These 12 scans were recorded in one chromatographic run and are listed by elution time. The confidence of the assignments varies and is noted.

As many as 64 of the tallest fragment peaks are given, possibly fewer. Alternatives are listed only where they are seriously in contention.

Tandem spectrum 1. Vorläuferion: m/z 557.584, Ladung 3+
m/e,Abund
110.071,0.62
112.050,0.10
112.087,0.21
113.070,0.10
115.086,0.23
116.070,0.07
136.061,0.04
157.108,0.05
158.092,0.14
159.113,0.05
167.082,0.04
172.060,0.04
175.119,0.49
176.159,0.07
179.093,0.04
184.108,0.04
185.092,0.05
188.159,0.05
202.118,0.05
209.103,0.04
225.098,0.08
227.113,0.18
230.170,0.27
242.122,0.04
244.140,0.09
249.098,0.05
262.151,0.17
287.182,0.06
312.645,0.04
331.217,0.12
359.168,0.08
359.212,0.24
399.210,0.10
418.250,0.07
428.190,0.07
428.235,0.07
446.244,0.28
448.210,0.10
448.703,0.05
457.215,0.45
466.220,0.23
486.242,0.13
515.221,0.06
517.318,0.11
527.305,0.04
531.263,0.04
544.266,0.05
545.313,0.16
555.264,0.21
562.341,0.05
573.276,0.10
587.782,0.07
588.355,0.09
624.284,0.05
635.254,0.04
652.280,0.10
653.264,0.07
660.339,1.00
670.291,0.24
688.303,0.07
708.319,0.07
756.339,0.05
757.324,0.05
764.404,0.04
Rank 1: (+229.16)-ESVDSRDS(+79.97)SHSR [low, 60%]; else (+229.16)-ESVDS(+79.97)RDSSHSR [low, 40%]
Localization is not certain.
Protein's organism: Homo sapiens
Neutral mass: 1669.730 Da
Peak labels (top candidate): 110.07 -> imm H | 112.09 -> imm R-NH3 | 157.11 -> y(1)-H2O | 158.09 -> y(1)-NH3 | 175.12 -> y(1) | 225.10 -> internal SH | 230.17 -> tag ion | 244.14 -> y(2)-H2O | 262.15 -> y(2) | 331.22 -> a(1) | 359.17 -> internal DSR | 359.21 -> b(1) | 399.21 -> y(3) | 418.25 -> a(2) | 428.24 -> b(2)-H2O | 446.24 -> b(2) | 457.22 -> y(8)-H3PO4 2+ | 486.24 -> y(4) | 517.32 -> a(3) | 527.31 -> b(3)-H2O | 544.27 -> b(8)-H3PO4 2+ | 545.31 -> b(3) | 555.26 -> y(5)-H3PO4 | 587.78 -> b(9)-H3PO4 2+ | 660.34 -> b(4) | 670.29 -> y(6)-H3PO4

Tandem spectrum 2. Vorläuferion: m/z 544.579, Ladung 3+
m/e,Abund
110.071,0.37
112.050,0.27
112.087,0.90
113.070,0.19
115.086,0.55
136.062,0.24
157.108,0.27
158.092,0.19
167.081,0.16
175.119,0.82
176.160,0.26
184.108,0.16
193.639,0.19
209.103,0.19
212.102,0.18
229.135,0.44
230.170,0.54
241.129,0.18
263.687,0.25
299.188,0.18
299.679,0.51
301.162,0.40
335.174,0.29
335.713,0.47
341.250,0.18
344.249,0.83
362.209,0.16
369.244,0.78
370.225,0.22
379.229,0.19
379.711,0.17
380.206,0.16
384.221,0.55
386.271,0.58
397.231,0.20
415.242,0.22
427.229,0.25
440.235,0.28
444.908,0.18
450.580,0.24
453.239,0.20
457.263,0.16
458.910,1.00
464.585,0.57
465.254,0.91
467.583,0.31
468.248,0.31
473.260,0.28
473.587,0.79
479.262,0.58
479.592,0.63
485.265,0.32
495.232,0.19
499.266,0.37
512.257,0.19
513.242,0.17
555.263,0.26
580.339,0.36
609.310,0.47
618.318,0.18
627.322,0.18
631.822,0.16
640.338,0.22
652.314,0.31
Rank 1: (+229.16)-RPNTS(+79.97)PDRGS(+79.97)R [fairly high, 95%]; else (+229.16)-RPNT(+79.97)SPDRGS(+79.97)R [very low, 5%]
Localization is not certain.
Backbone bonds with an ion: 3 of 10
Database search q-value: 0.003
Protein's organism: Homo sapiens
Neutral mass: 1630.715 Da
Residues the ladder does not order: P2-N3, T4-S10
Peak labels (top candidate): 112.09 -> imm R-NH3 | 157.11 -> y(1)-H2O | 158.09 -> y(1)-NH3 | 175.12 -> y(1) | 193.64 -> b(1) 2+ | 229.14 -> y(4)-H3PO4 2+ | 230.17 -> tag ion | 299.19 -> b(3) 2+ | 301.16 -> y(3)-H3PO4 | 335.17 -> y(6)-H3PO4 2+ | 384.22 -> b(5)-H3PO4 2+ | 386.27 -> b(1) | 457.26 -> y(4)-H3PO4 | 580.34 -> b(3)-NH3

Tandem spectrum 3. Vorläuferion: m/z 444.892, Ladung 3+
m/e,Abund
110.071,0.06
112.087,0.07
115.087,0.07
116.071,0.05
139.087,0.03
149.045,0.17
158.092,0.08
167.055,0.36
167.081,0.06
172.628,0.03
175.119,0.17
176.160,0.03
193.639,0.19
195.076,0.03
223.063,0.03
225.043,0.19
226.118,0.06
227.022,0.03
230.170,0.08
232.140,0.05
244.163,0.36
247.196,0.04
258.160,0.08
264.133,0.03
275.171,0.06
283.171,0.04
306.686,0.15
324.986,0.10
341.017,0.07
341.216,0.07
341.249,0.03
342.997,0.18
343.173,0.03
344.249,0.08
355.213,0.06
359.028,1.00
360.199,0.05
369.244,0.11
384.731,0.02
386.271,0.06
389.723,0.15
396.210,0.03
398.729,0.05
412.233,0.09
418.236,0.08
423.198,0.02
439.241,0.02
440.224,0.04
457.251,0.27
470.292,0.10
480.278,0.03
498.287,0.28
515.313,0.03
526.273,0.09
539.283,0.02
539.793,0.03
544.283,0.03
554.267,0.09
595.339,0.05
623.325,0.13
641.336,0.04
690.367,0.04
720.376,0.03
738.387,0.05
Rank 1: (+229.16)-REPPS(+79.97)PQGR [high, 99%]
Backbone bonds with an ion: 8 of 8
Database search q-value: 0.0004
Protein's organism: Homo sapiens
Neutral mass: 1331.654 Da
Residues the ladder does not order: none
Peak labels: 112.09 -> imm R-NH3 | 158.09 -> y(1)-NH3 | 175.12 -> y(1) | 193.64 -> b(1) 2+ | 230.17 -> tag ion | 232.14 -> y(2) | 258.16 -> b(2) 2+ | 306.69 -> b(3) 2+ | 343.17 -> y(3)-NH3 | 355.21 -> b(4) 2+ | 360.20 -> y(3) | 386.27 -> b(1) | 389.72 -> b(5)-H3PO4 2+ | 412.23 -> precursor-H3PO4 3+ | 439.24 -> y(4)-H2O | 440.22 -> y(4)-NH3 | 457.25 -> y(4) | 498.29 -> b(2)-NH3 | 515.31 -> b(2) | 526.27 -> y(5)-H3PO4 | 595.34 -> b(3)-NH3 | 623.33 -> y(6)-H3PO4 | 720.38 -> y(7)-H3PO4

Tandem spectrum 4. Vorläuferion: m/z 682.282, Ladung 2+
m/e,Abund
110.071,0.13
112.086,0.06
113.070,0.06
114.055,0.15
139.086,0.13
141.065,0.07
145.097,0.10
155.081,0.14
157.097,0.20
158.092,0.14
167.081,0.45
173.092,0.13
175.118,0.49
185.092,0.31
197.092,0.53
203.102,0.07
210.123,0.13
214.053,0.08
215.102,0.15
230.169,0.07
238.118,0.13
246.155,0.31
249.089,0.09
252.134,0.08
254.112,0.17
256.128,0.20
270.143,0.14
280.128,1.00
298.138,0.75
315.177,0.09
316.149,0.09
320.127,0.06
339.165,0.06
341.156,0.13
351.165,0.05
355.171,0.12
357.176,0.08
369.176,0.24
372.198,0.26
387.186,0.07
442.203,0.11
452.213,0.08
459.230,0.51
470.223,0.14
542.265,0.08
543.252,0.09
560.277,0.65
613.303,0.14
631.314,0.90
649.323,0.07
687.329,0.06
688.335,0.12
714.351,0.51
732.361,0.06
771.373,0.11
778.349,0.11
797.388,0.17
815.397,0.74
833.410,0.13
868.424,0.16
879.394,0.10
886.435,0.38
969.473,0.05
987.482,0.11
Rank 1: (+42.01)-ATTATM(+15.99)ATSGS(+79.97)AR [fairly high, 90%]; else (+42.01)-ATTATM(+15.99)ATS(+79.97)GSAR [very low, 5%]
Localization is not certain.
Backbone bonds with an ion: 6 of 12
Protein's organism: Homo sapiens
Neutral mass: 1362.549 Da
Residues the ladder does not order: T5-S11
Peak labels (top candidate): 112.09 -> imm R-NH3 | 114.06 -> b(1) | 145.10 -> internal TA-CO | 155.08 -> internal TA-H2O | 158.09 -> y(1)-NH3 | 173.09 -> internal TA | 175.12 -> y(1) | 185.09 -> internal TT-H2O | 197.09 -> b(2)-H2O | 203.10 -> internal TT | 215.10 -> b(2) | 246.16 -> y(2) | 249.09 -> internal TM(+15.99) | 298.14 -> b(3)-H2O | 315.18 -> y(3)-H3PO4 | 316.15 -> b(3) | 320.13 -> internal ATM(+15.99) | 369.18 -> b(4)-H2O | 372.20 -> y(4)-H3PO4 | 387.19 -> b(4) | 459.23 -> y(5)-H3PO4 | 470.22 -> b(5)-H2O | 560.28 -> y(6)-H3PO4 | 631.31 -> y(7)-H3PO4 | 778.35 -> y(8)-H3PO4 | 879.39 -> y(9)-H3PO4

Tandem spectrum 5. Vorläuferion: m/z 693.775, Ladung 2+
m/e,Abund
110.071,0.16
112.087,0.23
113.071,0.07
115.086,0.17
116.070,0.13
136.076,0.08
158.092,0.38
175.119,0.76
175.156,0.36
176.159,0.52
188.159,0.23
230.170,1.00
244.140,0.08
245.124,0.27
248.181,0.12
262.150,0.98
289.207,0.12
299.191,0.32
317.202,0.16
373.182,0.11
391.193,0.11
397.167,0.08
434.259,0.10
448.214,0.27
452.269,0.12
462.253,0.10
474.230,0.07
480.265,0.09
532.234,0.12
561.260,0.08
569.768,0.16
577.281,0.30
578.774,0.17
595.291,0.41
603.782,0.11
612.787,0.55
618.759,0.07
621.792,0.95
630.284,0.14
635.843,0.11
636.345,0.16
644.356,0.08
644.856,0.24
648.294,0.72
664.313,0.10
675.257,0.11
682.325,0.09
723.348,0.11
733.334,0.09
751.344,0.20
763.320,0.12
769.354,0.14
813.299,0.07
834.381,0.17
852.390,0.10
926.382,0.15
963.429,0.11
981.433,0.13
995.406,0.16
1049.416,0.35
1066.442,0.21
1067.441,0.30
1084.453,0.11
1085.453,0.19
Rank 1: (+229.16)-SYDSS(+79.97)M(+15.99)ESR [fairly high, 90%]; else (+229.16)-SYDS(+79.97)SM(+15.99)ESR [very low, 5%]
Localization is not certain.
Backbone bonds with an ion: 7 of 8
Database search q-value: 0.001
Protein's organism: Homo sapiens
Neutral mass: 1385.535 Da
Residues the ladder does not order: S5-M6
Peak labels (top candidate): 112.09 -> imm R-NH3 | 136.08 -> imm Y | 158.09 -> y(1)-NH3 | 175.12 -> y(1) | 230.17 -> tag ion | 244.14 -> y(2)-H2O | 245.12 -> y(2)-NH3 | 262.15 -> y(2) | 289.21 -> a(1) | 317.20 -> b(1) | 373.18 -> y(3)-H2O | 391.19 -> y(3) | 452.27 -> a(2) | 462.25 -> b(2)-H2O | 474.23 -> y(4)-CH4SO | 480.27 -> b(2) | 577.28 -> b(3)-H2O | 595.29 -> b(3) | 664.31 -> b(4)-H2O | 682.33 -> b(4) | 751.34 -> b(5)-H3PO4

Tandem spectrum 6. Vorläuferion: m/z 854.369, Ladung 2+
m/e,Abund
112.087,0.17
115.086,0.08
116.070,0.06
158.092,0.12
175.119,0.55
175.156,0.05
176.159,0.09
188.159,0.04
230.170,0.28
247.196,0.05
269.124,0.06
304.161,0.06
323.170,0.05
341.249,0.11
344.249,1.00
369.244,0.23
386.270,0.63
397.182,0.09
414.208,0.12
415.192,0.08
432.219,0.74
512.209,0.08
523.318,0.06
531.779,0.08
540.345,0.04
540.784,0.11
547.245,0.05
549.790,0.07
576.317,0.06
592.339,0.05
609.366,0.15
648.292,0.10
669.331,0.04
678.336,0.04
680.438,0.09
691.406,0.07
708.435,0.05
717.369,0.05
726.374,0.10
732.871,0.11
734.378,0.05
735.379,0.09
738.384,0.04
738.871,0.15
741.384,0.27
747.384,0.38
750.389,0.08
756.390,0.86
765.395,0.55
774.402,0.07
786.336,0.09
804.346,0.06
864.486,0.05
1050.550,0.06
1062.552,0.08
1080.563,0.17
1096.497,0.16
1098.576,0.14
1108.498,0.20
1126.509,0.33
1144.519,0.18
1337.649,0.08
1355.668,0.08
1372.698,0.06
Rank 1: (+229.16)-RPGS(+79.97)VSS(+79.97)TDQER [low, 60%]; else (+229.16)-RPGS(+79.97)VS(+79.97)STDQER [very low, 25%]; else (+229.16)-RPGS(+79.97)VSST(+79.97)DQER [very low, 15%]
Localization is not certain.
Protein's organism: Homo sapiens
Neutral mass: 1706.723 Da
Peak labels (top candidate): 112.09 -> imm R-NH3 | 158.09 -> y(1)-NH3 | 175.12 -> y(1) | 230.17 -> tag ion | 304.16 -> y(2) | 386.27 -> b(1) | 414.21 -> y(3)-H2O | 415.19 -> y(3)-NH3 | 432.22 -> y(3) | 523.32 -> b(3)-NH3 | 540.35 -> b(3) | 547.25 -> y(4) | 609.37 -> b(4)-H3PO4 | 648.29 -> y(5) | 708.44 -> b(5)-H3PO4 | 804.35 -> y(7)-H3PO4

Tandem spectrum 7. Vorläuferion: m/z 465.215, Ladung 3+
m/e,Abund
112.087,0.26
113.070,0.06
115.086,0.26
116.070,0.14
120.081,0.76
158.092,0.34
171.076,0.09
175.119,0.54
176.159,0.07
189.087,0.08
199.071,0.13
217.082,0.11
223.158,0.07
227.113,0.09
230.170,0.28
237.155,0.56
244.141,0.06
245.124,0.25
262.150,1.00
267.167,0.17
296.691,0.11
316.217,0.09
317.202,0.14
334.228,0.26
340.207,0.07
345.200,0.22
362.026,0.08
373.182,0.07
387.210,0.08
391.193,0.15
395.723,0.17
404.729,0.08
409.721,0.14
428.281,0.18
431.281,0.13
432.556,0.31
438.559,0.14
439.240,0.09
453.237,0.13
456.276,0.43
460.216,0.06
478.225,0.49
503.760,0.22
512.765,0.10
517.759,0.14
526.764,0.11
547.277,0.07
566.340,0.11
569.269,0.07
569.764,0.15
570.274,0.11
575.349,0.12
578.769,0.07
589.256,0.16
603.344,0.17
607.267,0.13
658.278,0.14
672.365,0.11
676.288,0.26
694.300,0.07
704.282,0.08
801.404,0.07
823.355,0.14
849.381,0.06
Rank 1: (+229.16)-SRFS(+79.97)ESESR [high, 99%]
Backbone bonds with an ion: 7 of 8
Protein's organism: Homo sapiens
Neutral mass: 1392.623 Da
Residues the ladder does not order: F3-S4
Peak labels: 112.09 -> imm R-NH3 | 120.08 -> imm F | 158.09 -> y(1)-NH3 | 175.12 -> y(1) | 189.09 -> internal ES-CO | 199.07 -> internal ES-H2O | 217.08 -> internal ES | 230.17 -> tag ion | 237.16 -> b(2) 2+ | 244.14 -> y(2)-H2O | 245.12 -> y(2)-NH3 | 262.15 -> y(2) | 317.20 -> b(1) | 345.20 -> b(4)-H3PO4 2+ | 373.18 -> y(3)-H2O | 391.19 -> y(3) | 409.72 -> b(5)-H3PO4 2+ | 432.56 -> precursor-H3PO4 3+ | 453.24 -> b(6)-H3PO4 2+ | 456.28 -> b(2)-NH3 | 460.22 -> y(4)-H2O | 478.23 -> y(4) | 517.76 -> b(7)-H3PO4 2+ | 589.26 -> y(5)-H2O | 603.34 -> b(3)-NH3 | 607.27 -> y(5) | 676.29 -> y(6)-H3PO4 | 823.36 -> y(7)-H3PO4

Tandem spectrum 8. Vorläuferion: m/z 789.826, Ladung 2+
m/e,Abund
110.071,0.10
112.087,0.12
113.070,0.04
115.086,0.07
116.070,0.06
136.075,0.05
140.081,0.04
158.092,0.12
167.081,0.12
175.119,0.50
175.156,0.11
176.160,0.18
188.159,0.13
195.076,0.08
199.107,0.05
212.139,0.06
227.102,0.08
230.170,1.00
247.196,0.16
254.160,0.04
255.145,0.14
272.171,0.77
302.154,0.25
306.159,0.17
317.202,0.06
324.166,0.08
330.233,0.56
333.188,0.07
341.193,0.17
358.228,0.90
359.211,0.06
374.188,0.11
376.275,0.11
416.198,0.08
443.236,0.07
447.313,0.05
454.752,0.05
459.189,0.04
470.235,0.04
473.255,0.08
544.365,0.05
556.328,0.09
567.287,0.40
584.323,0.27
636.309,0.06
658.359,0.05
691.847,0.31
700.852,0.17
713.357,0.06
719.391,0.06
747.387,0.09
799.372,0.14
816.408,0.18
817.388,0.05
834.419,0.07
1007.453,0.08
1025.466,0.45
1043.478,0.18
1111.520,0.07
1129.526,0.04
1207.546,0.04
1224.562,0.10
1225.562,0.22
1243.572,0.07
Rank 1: (+229.16)-QPEYS(+79.97)PES(+79.97)PR [high, 99%]
Backbone bonds with an ion: 5 of 9
Protein's organism: Homo sapiens
Neutral mass: 1577.637 Da
Residues the ladder does not order: P2-E3, S5-S8
Peak labels: 112.09 -> imm R-NH3 | 136.08 -> imm Y | 158.09 -> y(1)-NH3 | 175.12 -> y(1) | 199.11 -> internal PE-CO | 227.10 -> internal PE | 230.17 -> tag ion | 254.16 -> y(2)-H2O | 255.15 -> y(2)-NH3 | 272.17 -> y(2) | 330.23 -> a(1) | 341.19 -> y(3)-H3PO4 | 358.23 -> b(1) | 470.24 -> y(4)-H3PO4 | 556.33 -> a(3) | 584.32 -> b(3) | 719.39 -> a(4) | 747.39 -> b(4) | 816.41 -> b(5)-H3PO4

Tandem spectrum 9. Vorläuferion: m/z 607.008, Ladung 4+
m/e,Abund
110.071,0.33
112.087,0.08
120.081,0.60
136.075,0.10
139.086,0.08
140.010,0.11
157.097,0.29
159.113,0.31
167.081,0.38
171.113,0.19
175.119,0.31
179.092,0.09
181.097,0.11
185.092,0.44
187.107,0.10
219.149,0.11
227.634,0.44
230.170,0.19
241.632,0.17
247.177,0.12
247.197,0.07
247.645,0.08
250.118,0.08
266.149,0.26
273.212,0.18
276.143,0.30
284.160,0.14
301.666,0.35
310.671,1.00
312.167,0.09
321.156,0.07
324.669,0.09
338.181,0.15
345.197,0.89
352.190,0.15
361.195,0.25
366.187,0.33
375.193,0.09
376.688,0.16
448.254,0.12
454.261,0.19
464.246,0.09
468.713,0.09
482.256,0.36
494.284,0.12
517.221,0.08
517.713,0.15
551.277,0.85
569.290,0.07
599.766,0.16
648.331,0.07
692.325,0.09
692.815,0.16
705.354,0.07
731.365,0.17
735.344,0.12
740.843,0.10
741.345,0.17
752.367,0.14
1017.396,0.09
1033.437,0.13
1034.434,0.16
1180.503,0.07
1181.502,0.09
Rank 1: (+229.16)-DHS(+79.97)PTPSVFNS(+79.97)DEERYR [medium, 75%]; else (+229.16)-DHS(+79.97)PTPS(+79.97)VFNSDEERYR [very low, 10%]; else (+229.16)-DHSPT(+79.97)PSVFNS(+79.97)DEERYR [very low, 10%]
Localization is not certain.
Protein's organism: Homo sapiens
Neutral mass: 2424.003 Da
Peak labels (top candidate): 110.07 -> imm H | 112.09 -> imm R-NH3 | 120.08 -> imm F | 136.08 -> imm Y | 157.10 -> internal PS-CO | 159.11 -> internal SV-CO | 167.08 -> internal PS-H2O | 175.12 -> y(1) | 185.09 -> internal PS | 187.11 -> internal SV | 230.17 -> tag ion | 241.63 -> b(2) 2+ | 247.65 -> y(3) 2+ | 266.15 -> internal PSV-H2O | 276.14 -> b(3)-H3PO4 2+ | 284.16 -> internal PSV | 312.17 -> y(4) 2+ | 321.16 -> y(2)-NH3 | 324.67 -> b(4)-H3PO4 2+ | 338.18 -> y(2) | 345.20 -> b(1) | 375.19 -> b(5)-H3PO4 2+ | 376.69 -> y(5) 2+ | 454.26 -> a(2) | 464.25 -> b(2)-H2O | 468.71 -> y(7)-H3PO4 2+ | 482.26 -> b(2) | 494.28 -> y(3) | 551.28 -> b(3)-H3PO4 | 648.33 -> b(4)-H3PO4 | 735.34 -> y(5)-NH3 | 740.84 -> y(12)-H3PO4 2+ | 741.35 -> y(12)-H3PO4 2+ iso1 | 752.37 -> y(5)

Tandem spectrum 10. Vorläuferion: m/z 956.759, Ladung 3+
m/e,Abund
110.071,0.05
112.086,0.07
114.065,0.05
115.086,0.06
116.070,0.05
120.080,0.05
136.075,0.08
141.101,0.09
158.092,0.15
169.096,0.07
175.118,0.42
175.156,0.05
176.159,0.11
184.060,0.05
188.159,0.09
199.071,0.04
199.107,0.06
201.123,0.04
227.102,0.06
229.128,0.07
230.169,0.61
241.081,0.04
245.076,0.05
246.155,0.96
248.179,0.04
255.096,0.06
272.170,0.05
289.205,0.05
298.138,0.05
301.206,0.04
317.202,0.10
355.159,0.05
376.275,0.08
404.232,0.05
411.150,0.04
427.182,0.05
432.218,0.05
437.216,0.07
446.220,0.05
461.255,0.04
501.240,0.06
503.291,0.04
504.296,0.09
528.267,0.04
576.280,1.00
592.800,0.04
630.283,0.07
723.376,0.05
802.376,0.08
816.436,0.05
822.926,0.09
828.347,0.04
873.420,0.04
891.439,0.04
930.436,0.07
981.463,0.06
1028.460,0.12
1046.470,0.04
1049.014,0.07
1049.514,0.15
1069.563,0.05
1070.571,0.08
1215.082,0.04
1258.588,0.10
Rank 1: (+229.16)-SSGDPEQIK(+229.16)EDSLS(+79.97)EES(+79.97)ADAR [low, 55%]; else (+229.16)-SSGDPEQIK(+229.16)EDS(+79.97)LSEES(+79.97)ADAR [low, 45%]
Localization is not certain.
Protein's organism: Homo sapiens
Neutral mass: 2867.255 Da
Peak labels (top candidate): 112.09 -> imm R-NH3 | 158.09 -> y(1)-NH3 | 175.12 -> y(1) | 199.11 -> internal PE-CO | 201.12 -> internal SL | 227.10 -> internal PE | 229.13 -> y(2)-NH3 | 230.17 -> tag ion | 245.08 -> internal ED | 246.16 -> y(2) | 289.21 -> a(1) | 317.20 -> b(1) | 355.16 -> internal PEQ | 404.23 -> b(2) | 432.22 -> y(4) | 461.26 -> b(3) | 501.24 -> y(5)-H3PO4 | 576.28 -> b(4) | 630.28 -> y(6)-H3PO4 | 802.38 -> b(6) | 822.93 -> b(11) 2+ | 930.44 -> b(7)

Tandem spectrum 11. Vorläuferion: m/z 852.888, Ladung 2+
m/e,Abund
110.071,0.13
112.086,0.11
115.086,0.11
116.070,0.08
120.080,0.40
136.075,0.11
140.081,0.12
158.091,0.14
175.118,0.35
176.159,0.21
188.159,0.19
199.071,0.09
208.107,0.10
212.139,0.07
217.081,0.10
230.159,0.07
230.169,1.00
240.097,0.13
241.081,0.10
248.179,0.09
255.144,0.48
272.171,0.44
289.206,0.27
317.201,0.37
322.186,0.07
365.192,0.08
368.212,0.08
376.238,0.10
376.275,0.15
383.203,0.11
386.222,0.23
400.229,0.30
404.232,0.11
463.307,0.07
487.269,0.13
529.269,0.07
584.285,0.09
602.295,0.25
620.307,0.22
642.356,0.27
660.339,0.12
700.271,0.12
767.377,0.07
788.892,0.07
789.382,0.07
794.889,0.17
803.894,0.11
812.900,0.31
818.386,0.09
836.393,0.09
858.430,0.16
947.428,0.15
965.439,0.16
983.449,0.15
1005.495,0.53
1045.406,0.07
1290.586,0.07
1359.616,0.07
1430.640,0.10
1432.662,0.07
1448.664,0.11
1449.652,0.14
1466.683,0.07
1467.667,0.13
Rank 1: (+229.16)-SST(+79.97)DFSELEQPR [fairly high, 90%]; else (+229.16)-SS(+79.97)TDFSELEQPR [very low, 5%]
Localization is not certain.
Backbone bonds with an ion: 9 of 11
Protein's organism: Homo sapiens
Neutral mass: 1703.761 Da
Residues the ladder does not order: T3-D4, S6-E7
Peak labels (top candidate): 112.09 -> imm R-NH3 | 120.08 -> imm F | 158.09 -> y(1)-NH3 | 175.12 -> y(1) | 199.07 -> internal SE-H2O | 217.08 -> internal SE | 230.17 -> tag ion | 255.14 -> y(2)-NH3 | 272.17 -> y(2) | 289.21 -> a(1) | 317.20 -> b(1) | 376.24 -> a(2) | 383.20 -> y(3)-NH3 | 386.22 -> b(2)-H2O | 400.23 -> y(3) | 404.23 -> b(2) | 487.27 -> b(3)-H3PO4 | 529.27 -> y(4) | 602.30 -> b(4)-H3PO4 | 642.36 -> y(5) | 700.27 -> b(4) | 803.89 -> precursor-H3PO4 2+ | 836.39 -> b(6)-H3PO4 | 858.43 -> y(7) | 965.44 -> b(7)-H3PO4 | 1005.50 -> y(8) | 1045.41 -> b(7)-H2O | 1290.59 -> y(11)-H3PO4 | 1432.66 -> b(11)-H3PO4

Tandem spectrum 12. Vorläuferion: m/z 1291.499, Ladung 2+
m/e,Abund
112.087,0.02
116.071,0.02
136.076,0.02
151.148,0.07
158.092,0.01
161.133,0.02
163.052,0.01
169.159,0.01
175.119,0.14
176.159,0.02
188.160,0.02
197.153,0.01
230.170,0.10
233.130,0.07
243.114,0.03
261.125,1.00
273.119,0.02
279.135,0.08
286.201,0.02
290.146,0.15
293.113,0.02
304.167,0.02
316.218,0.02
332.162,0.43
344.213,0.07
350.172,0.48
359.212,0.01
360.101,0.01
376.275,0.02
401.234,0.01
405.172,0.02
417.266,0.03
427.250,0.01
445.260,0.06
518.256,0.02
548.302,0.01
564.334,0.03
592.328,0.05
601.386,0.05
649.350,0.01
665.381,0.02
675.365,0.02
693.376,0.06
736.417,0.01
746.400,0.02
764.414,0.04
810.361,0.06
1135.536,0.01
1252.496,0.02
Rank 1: (+229.16)-NTFTAWS(+79.97)DEES(+79.97)DYEIDDR [high, 99%]
Backbone bonds with an ion: 10 of 17
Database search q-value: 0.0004
Protein's organism: Homo sapiens
Neutral mass: 2580.983 Da
Residues the ladder does not order: W6-D12, Y13-E14
Peak labels: 112.09 -> imm R-NH3 | 136.08 -> imm Y | 158.09 -> y(1)-NH3 | 175.12 -> y(1) | 230.17 -> tag ion | 273.12 -> y(2)-NH3 | 290.15 -> y(2) | 316.22 -> a(1) | 332.16 -> internal TFT-H2O | 344.21 -> b(1) | 350.17 -> internal TFT | 405.17 -> y(3) | 417.27 -> a(2) | 427.25 -> b(2)-H2O | 445.26 -> b(2) | 518.26 -> y(4) | 564.33 -> a(3) | 592.33 -> b(3) | 665.38 -> a(4) | 675.37 -> b(4)-H2O | 693.38 -> b(4) | 736.42 -> a(5) | 746.40 -> b(5)-H2O | 764.41 -> b(5) | 810.36 -> y(6) | 1252.50 -> y(10)-H3PO4

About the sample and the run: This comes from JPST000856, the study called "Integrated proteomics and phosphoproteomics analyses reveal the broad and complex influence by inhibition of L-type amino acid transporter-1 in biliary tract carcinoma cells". organism=Homo sapiens. Sample conditions: strain: KKU-100; material: biliary tract cancer cells; extract: IMAC phosphopeptide enrichment. Digestion enzyme: trypsin. Instrument: Q Exactive.